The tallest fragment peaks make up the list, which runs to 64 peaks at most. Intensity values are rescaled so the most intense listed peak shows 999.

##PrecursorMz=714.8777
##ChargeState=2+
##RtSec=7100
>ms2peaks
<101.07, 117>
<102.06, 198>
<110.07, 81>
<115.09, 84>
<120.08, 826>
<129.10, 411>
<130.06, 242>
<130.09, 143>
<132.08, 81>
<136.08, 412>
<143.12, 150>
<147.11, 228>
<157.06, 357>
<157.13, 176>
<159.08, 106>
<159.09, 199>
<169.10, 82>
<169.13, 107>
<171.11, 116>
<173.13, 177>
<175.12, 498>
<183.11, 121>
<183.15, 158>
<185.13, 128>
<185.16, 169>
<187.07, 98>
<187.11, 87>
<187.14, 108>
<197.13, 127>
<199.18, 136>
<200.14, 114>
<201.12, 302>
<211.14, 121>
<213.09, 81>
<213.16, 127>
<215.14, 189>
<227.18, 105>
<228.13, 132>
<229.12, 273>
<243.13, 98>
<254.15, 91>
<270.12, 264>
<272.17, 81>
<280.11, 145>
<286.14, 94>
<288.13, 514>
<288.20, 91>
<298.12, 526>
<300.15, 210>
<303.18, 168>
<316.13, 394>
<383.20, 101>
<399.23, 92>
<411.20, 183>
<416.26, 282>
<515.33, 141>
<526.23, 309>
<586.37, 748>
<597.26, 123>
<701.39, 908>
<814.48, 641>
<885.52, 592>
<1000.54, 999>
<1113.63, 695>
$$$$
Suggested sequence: EWLDALDAVIQR [99%]
Modifications: none | Chemical formula: C64H101N17O20 | Calculated mass: 1427.7409 Da | Bond coverage: 10 of 11 | Order taken from the database: E1-W2
Ions assigned:
- 1000.54: y9
- 701.39: y6
- 586.37: y5
- 1113.63: y10
- 814.48: y7
- 885.52: y8
- 298.12: b2-H2O
- 288.13: a2
- 175.12: y1
- 316.13: b2
- 526.23: b4-H2O
- 201.12: internal-LD-CO
- 416.26: y3
- 229.12: internal-LD
- 300.15: internal-LDA
- 159.09: Imm-W
- 102.06: a1
- 411.20: b3-H2O
- 157.13: internal-AL-CO
- 185.16: internal-VI-CO
- 303.18: y2
- 143.12: internal-AV-CO
- 515.33: y4
- 185.13: internal-AL
- 213.16: internal-VI
- 597.26: b5-H2O
- 101.07: Imm-Q
- 171.11: internal-AV
- 159.08: internal-DA-CO
- 187.07: internal-DA
- 399.23: y3-NH3

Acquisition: Digested with trypsin. The instrument was Q Exactive Plus, and the fragmentation method was HCD.